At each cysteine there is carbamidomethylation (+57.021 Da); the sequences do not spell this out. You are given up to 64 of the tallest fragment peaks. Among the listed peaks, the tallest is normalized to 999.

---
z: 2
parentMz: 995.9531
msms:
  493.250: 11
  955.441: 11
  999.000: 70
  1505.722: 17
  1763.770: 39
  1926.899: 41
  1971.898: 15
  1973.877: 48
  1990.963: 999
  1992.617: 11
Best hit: LNHQYDYTFDWTM[Oxidation]LK, 55%
Measured neutral mass: 1989.892 Da
Marked peaks:
mz,ion
1763.770,y13
493.250,b4

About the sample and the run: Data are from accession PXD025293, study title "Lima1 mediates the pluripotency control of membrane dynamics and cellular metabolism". Source species: Mus musculus. Recorded for this sample: treatment: proximity-dependent biotinylation of Lima1 interactors; extract: anti-biotin antibody enrichment of biotinylated peptides. Peptides were produced with trypsin as the protease. Acquisition instrument: timsTOF Pro. Processing: isotope clusters collapsed and converted to charge 1; other peaks left as measured.